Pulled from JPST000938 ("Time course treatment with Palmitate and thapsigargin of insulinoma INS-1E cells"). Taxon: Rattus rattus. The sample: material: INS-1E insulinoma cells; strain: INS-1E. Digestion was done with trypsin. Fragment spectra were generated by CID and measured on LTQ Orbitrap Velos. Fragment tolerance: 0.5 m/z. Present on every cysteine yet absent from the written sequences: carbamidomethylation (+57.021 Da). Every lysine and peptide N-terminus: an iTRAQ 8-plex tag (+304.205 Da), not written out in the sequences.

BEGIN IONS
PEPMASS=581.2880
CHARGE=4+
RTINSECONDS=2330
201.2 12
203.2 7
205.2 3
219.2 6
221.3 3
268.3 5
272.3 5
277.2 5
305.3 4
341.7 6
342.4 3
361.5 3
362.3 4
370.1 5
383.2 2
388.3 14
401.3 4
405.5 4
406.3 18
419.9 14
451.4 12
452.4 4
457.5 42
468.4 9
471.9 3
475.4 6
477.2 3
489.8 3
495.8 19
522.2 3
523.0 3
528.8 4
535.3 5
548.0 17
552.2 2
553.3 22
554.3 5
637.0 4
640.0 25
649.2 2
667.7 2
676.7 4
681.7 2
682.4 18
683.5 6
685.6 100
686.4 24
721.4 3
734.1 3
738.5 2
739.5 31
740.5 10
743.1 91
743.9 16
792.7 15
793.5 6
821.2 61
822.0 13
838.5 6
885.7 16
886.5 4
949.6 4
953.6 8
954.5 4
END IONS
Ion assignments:
- 219.2: y3++
- 637.0: y10++
- 685.6: y11++
- 457.5: y11+++
- 743.1: y12++
- 495.8: y12+++
- 792.7: y13++
- 821.2: y14++
- 548.0: y14+++
- 885.7: y15++
- 640.0: y16+++
- 406.3: b1
- 553.3: b2
- 682.4: b3
- 739.5: b4
- 838.5: b5
- 953.6: b6
- 721.4: b4-H2O
- 554.3: b2 13C
- 683.5: b3 13C
- 740.5: b4 13C
- 954.5: b6 13C
Ranking:
- TFEGVDPQTTSM[Oxidation]RDVYR, firm
PTMs: oxidation on M12 | Formula: C92[13C]7H156N27[15N]O34S | Intensity explained: 68% | Bonds covered: 8 of 16 | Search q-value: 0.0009 | Source protein: Rab GDP dissociation inhibitor alpha (Gdi1, P50398) | Location: 157-173 | Precursor neutral mass: 2321.123 Da